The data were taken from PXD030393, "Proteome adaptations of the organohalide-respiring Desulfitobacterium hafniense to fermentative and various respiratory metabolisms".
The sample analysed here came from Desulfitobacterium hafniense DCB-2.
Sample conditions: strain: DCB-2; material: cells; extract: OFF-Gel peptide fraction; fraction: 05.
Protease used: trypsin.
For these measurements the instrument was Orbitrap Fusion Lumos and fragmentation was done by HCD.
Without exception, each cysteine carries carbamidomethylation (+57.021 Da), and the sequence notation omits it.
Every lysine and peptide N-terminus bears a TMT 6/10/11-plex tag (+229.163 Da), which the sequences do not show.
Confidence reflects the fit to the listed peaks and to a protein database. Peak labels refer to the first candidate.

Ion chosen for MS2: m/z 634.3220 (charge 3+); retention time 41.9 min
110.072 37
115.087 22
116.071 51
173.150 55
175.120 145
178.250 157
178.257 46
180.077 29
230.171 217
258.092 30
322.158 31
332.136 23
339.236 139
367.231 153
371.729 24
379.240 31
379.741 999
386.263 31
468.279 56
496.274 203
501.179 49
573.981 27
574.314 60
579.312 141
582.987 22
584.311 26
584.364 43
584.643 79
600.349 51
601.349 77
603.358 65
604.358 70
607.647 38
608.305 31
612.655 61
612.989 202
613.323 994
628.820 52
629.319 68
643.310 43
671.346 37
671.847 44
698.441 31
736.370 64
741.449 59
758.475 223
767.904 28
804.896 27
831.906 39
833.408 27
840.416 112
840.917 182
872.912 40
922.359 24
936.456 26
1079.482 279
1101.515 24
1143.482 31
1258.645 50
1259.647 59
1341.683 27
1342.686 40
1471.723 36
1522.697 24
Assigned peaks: 175.120 = y1 | 758.475 = y4 | 379.741 = y4^2 | 1258.645 = y8 | 367.231 = b1 | 496.274 = b2 | 643.310 = b3 | 322.158 = b3^2 | 1143.482 = b7 | 741.449 = y4-NH3 | 1341.683 = y9-CH4SO | 579.312 = b3-CH4SO | 1079.482 = b7-CH4SO | 339.236 = a1 | 468.279 = a2 | 612.989 = precursor-CH4SO^3 | 501.179 = internal PCQD | 584.364 = internal PKE | 110.072 = imm. H | 230.171 = cleaved tag | 1259.647 = y8 isotope | 1342.686 = y9-CH4SO isotope
Suggested sequence: HEM(ox)PCQDPKER
Reliability: 98%
Molecular formula: C73[13C]8H131N21[15N]2O25S2
Calculated mass: 1899.9337 Da
Matched intensity: 52%
Cleavages seen: 5 of 10
Protein match: Glutamate synthase (NADPH), homotetrameric (Dhaf_3501, B8FQ58)
Organism: Desulfitobacterium hafniense
Precursor neutral mass: 1899.944 Da
Residues whose order the peaks leave open: P4-D7, P8-E10